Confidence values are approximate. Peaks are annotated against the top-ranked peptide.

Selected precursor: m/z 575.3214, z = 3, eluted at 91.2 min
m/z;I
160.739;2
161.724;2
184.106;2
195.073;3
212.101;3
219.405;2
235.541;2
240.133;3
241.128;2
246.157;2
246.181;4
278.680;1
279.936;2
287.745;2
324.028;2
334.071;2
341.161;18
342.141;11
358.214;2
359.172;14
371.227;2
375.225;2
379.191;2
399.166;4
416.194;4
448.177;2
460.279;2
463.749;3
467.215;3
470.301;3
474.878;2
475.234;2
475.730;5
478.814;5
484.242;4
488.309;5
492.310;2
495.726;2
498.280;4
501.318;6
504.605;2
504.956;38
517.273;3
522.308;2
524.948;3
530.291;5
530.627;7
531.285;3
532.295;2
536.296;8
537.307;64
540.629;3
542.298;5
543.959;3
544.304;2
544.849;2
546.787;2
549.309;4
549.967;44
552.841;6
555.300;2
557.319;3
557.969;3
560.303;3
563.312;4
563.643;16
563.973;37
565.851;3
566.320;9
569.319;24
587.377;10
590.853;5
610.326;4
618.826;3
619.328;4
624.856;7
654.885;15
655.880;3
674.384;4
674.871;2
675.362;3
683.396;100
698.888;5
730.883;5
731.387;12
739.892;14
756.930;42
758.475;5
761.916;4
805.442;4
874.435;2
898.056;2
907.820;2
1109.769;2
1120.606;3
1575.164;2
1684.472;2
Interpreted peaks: y2 +KV (246.181), y3 +E (375.225), y4 +L (488.309), y5 +V (587.377), y9^2 (478.814), y11^2 +SH (590.853), y13^2 +GA (654.885), y14^2 +G (683.396), y15^2 +F (756.930), y15^3 (504.956), y16^3 +P (537.307), b2 +NP (212.101), b3 +F (359.172), b4 +G (416.194), b10^2 (484.242), b13^2 +GIV (618.826), b14^2 +L (675.362), b15^2 +E (739.892), y4-H2O (470.301), y14-H2O^2 (674.384), b3-H2O (341.161), b3-NH3 (342.141), b4-NH3 (399.166), b10-H2O^2 (475.234), b10-NH3^2 (475.730), b15-H2O^2 (730.883), b15-NH3^2 (731.387), a2 (184.106), precursor-H2O^3 (569.319), int LEK (371.227), b13^2 M+1 (619.328)
Candidate: NPFGGASHAKGIVLEKV
Probability correct: 99%
Modifications: none | Molecular formula: C78H126N22O22 | Theoretical neutral mass: 1722.9417 Da | Precursor mass error: +0.4 ppm | Intensity explained: 60% | Bond coverage: 11 of 16 | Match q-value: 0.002 | Protein match: Small ribosomal subunit protein uS12 (RPS23, P62266) | Residues: 39-55 | Protein's organism: Homo sapiens

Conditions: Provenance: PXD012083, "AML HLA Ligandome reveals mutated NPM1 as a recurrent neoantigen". Organism(s): Homo sapiens. The sample: material: peripheral blood mononuclear cells; clinical group: acute myeloid leukemia; extract: HLA-bound peptides (immunoprecipitation). Take into account that no protease digestion was applied to these peptides. Acquired with CID fragmentation.